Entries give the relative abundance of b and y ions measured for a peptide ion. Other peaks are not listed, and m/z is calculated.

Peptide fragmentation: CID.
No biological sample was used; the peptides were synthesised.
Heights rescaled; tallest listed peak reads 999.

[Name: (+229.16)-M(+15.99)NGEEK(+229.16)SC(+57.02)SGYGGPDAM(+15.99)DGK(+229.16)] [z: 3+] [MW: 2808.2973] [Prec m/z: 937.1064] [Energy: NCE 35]
• 433.30 → 60 (y2)
• 766.40 → 30 (y5)
• 859.40 → 20 (b11^2)
• 887.91 → 20 (b12^2)
• 916.42 → 999 (b13^2)
• 1022.46 → 80 (b15^2)
• 1189.01 → 60 (b18^2)
END

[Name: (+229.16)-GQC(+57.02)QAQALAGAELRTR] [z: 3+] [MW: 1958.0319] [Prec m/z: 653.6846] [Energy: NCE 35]
• 216.64 → 40 (y3^2)
• 273.18 → 200 (y4^2)
• 276.17 → 40 (y2)
• 287.19 → 60 (b1)
• 373.22 → 20 (y6^2)
• 401.73 → 50 (y7^2)
• 415.25 → 190 (b2)
• 432.27 → 70 (y3)
• 437.25 → 50 (y8^2)
• 493.79 → 40 (y9^2)
• 529.31 → 80 (y10^2)
• 545.35 → 70 (y4)
• 575.28 → 120 (b3)
• 593.34 → 50 (y11^2)
• 628.86 → 50 (y12^2)
• 674.39 → 30 (y5)
• 692.89 → 40 (y13^2)
• 703.34 → 270 (b4)
• 745.43 → 40 (y6)
• 772.90 → 80 (y14^2)
• 774.38 → 200 (b5)
• 802.45 → 190 (y7)
• 836.93 → 50 (y15^2)
• 842.44 → 160 (b14^2)
• 873.49 → 160 (y8)
• 892.97 → 180 (b15^2)
• 902.44 → 999 (b6)
• 973.47 → 220 (b7)
• 986.57 → 50 (y9)
• 1057.61 → 40 (y10)
• 1086.56 → 50 (b8)
• 1157.59 → 30 (b9)
• 1214.61 → 10 (b10)
• 1414.69 → 50 (b12)
END

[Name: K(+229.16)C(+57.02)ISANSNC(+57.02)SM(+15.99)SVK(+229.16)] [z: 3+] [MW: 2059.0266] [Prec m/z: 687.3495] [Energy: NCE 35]
• 316.19 → 17 (b3^2)
• 355.21 → 34 (y4^2)
• 359.71 → 258 (b4^2)
• 376.28 → 999 (y1)
• 395.23 → 17 (b5^2)
• 398.73 → 52 (y5^2)
• 452.25 → 69 (b6^2)
• 475.34 → 258 (y2)
• 478.74 → 138 (y6^2)
• 495.77 → 138 (b7^2)
• 518.30 → 69 (b2)
• 535.76 → 138 (y7^2)
• 552.79 → 138 (b8^2)
• 562.38 → 482 (y3)
• 579.28 → 293 (y8^2)
• 631.38 → 172 (b3)
• 632.80 → 448 (b9^2)
• 636.30 → 276 (y9^2)
• 671.82 → 155 (y10^2)
• 676.32 → 258 (b10^2)
• 709.41 → 190 (y4)
• 715.33 → 103 (y11^2)
• 718.41 → 207 (b4)
• 749.84 → 190 (b11^2)
• 771.88 → 69 (y12^2)
• 789.45 → 207 (b5)
• 793.35 → 172 (b12^2)
• 796.44 → 344 (y5)
• 842.89 → 293 (b13^2)
• 851.89 → 17 (y13^2)
• 903.49 → 172 (b6)
• 956.47 → 138 (y6)
• 990.52 → 86 (b7)
• 1070.52 → 69 (y7)
• 1104.57 → 86 (b8)
• 1157.55 → 34 (y8)
• 1264.60 → 17 (b9)
• 1271.59 → 17 (y9)
END

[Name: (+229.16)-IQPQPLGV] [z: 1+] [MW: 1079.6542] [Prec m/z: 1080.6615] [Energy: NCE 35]
• 343.25 → 120 (b1)
• 385.24 → 150 (y4)
• 471.31 → 789 (b2)
• 513.30 → 20 (y5)
• 568.37 → 50 (b3)
• 610.36 → 260 (y6)
• 696.42 → 999 (b4)
• 738.41 → 80 (y7)
• 793.48 → 80 (b5)
• 906.56 → 539 (b6)
• 963.58 → 350 (b7)
END

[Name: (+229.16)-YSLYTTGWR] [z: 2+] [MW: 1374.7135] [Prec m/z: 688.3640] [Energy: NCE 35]
• 361.20 → 31 (y2)
• 393.23 → 492 (b1)
• 418.22 → 108 (y3)
• 480.27 → 446 (b2)
• 519.27 → 154 (y4)
• 593.35 → 599 (b3)
• 620.32 → 307 (y5)
• 756.41 → 707 (b4)
• 783.38 → 492 (y6)
• 857.46 → 476 (b5)
• 896.46 → 400 (y7)
• 958.51 → 277 (b6)
• 983.49 → 999 (y8)
• 1015.53 → 707 (b7)
• 1201.61 → 246 (b8)
END

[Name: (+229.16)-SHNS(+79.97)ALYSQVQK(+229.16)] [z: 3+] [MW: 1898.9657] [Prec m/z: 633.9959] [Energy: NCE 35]
• 284.66 → 10 (b3^2)
• 302.21 → 20 (y3^2)
• 366.23 → 20 (y4^2)
• 368.15 → 10 (b4^2)
• 376.28 → 300 (y1)
• 403.67 → 50 (b5^2)
• 409.75 → 60 (y5^2)
• 454.26 → 30 (b2)
• 460.22 → 480 (b6^2)
• 491.28 → 90 (y6^2)
• 504.33 → 999 (y2)
• 541.75 → 290 (b7^2)
• 547.82 → 30 (y7^2)
• 568.30 → 40 (b3)
• 583.34 → 30 (y8^2)
• 585.26 → 200 (b8^2)
• 603.40 → 509 (y3)
• 649.29 → 300 (b9^2)
• 698.83 → 739 (b10^2)
• 723.86 → 10 (y10^2)
• 731.46 → 140 (y4)
• 735.30 → 10 (b4)
• 762.86 → 320 (b11^2)
• 792.39 → 20 (y11^2)
• 806.34 → 20 (b5)
• 818.49 → 270 (y5)
• 919.42 → 170 (b6)
• 981.56 → 110 (y6)
• 1082.49 → 100 (b7)
• 1094.64 → 10 (y7)
END

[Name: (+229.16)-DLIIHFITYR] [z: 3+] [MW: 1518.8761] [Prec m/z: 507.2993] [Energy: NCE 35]
• 175.12 → 30 (y1)
• 338.18 → 30 (y2)
• 345.20 → 70 (b1)
• 411.26 → 669 (b5^2)
• 418.72 → 380 (y6^2)
• 439.23 → 230 (y3)
• 458.28 → 120 (b2)
• 475.27 → 80 (y7^2)
• 484.79 → 390 (b6^2)
• 541.33 → 70 (b7^2)
• 552.31 → 599 (y4)
• 571.37 → 450 (b3)
• 588.35 → 90 (y9^2)
• 591.86 → 30 (b8^2)
• 673.39 → 30 (b9^2)
• 684.45 → 999 (b4)
• 699.38 → 939 (y5)
• 821.51 → 40 (b5)
• 836.44 → 150 (y6)
• 949.53 → 10 (y7)
END

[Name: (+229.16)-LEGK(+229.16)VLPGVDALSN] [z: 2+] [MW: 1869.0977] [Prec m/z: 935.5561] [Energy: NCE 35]
• 343.25 → 10 (b1)
• 472.30 → 50 (b2)
• 598.39 → 20 (b7^2)
• 626.91 → 80 (b8^2)
• 676.44 → 130 (b9^2)
• 733.95 → 999 (b10^2)
• 769.47 → 500 (b11^2)
• 772.38 → 190 (y8)
• 826.01 → 529 (b12^2)
• 869.53 → 170 (b13^2)
• 885.47 → 50 (y9)
• 886.58 → 80 (b4)
• 984.54 → 20 (y10)
• 985.64 → 180 (b5)
• 1098.73 → 569 (b6)
• 1351.87 → 30 (b9)
• 1398.82 → 20 (y12)
• 1466.90 → 10 (b10)
END

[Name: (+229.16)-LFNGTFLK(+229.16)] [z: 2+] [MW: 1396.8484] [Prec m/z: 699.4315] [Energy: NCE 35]
• 343.25 → 500 (b1)
• 376.28 → 500 (y1)
• 489.36 → 500 (y2)
• 909.50 → 500 (b6)
• 1055.61 → 999 (y7)
END

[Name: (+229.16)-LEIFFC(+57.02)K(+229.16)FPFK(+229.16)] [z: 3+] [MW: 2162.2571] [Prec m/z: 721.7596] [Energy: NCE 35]
• 343.25 → 190 (b1)
• 376.28 → 330 (y1)
• 384.24 → 10 (y4^2)
• 472.30 → 310 (b2)
• 523.34 → 50 (y2)
• 562.87 → 80 (y5^2)
• 585.38 → 180 (b3)
• 620.40 → 589 (y3)
• 642.88 → 220 (y6^2)
• 698.91 → 999 (b7^2)
• 732.45 → 70 (b4)
• 767.47 → 180 (y4)
• 772.44 → 549 (b8^2)
• 789.95 → 150 (y8^2)
• 820.97 → 10 (b9^2)
• 846.49 → 390 (y9^2)
• 879.52 → 110 (b5)
• 894.50 → 120 (b10^2)
• 911.01 → 320 (y10^2)
• 1039.55 → 30 (b6)
• 1124.72 → 20 (y5)
• 1284.75 → 50 (y6)
• 1543.87 → 10 (b8)
END

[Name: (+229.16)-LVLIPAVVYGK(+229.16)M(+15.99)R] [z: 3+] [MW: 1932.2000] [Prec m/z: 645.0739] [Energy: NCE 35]
• 343.25 → 500 (b1)
• 555.41 → 999 (b3)
• 633.37 → 500 (y9^2)
• 668.49 → 999 (b4)
• 795.98 → 500 (y12^2)
• 836.58 → 500 (b6)
END

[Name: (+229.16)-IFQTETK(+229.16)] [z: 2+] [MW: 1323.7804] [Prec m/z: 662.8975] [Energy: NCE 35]
• 343.25 → 490 (b1)
• 376.28 → 400 (y1)
• 418.24 → 10 (y5^2)
• 477.32 → 529 (y2)
• 490.32 → 300 (b2)
• 491.77 → 260 (y6^2)
• 606.37 → 569 (y3)
• 618.38 → 539 (b3)
• 707.41 → 440 (y4)
• 719.43 → 160 (b4)
• 835.47 → 320 (y5)
• 848.47 → 390 (b5)
• 949.52 → 190 (b6)
• 982.54 → 999 (y6)
END

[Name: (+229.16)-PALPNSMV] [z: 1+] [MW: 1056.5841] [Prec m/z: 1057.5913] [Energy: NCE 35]
• 398.26 → 390 (b2)
• 511.34 → 999 (b3)
• 547.25 → 60 (y5)
• 608.40 → 10 (b4)
• 660.34 → 40 (y6)
• 722.44 → 110 (b5)
• 809.47 → 190 (b6)
• 940.51 → 430 (b7)
END

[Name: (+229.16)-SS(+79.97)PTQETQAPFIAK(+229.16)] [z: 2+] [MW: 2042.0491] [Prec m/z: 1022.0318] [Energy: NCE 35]
• 317.20 → 24 (b1)
• 376.28 → 650 (y1)
• 447.31 → 265 (y2)
• 484.20 → 241 (b2)
• 502.31 → 24 (y7^2)
• 552.83 → 36 (y8^2)
• 560.40 → 193 (y3)
• 617.36 → 84 (y9^2)
• 681.38 → 36 (y10^2)
• 682.30 → 60 (b4)
• 707.47 → 72 (y4)
• 731.91 → 84 (y11^2)
• 780.44 → 72 (y12^2)
• 804.52 → 999 (y5)
• 810.36 → 193 (b5)
• 863.93 → 72 (y13^2)
• 875.56 → 566 (y6)
• 939.40 → 373 (b6)
• 1003.61 → 409 (y7)
• 1040.45 → 48 (b7)
• 1104.66 → 409 (y8)
• 1168.51 → 156 (b8)
• 1233.70 → 313 (y9)
• 1239.55 → 325 (b9)
• 1336.60 → 24 (b10)
• 1361.76 → 144 (y10)
• 1462.81 → 24 (y11)
• 1483.67 → 48 (b11)
• 1559.86 → 722 (y12)
• 1596.75 → 84 (b12)
• 1667.79 → 108 (b13)
END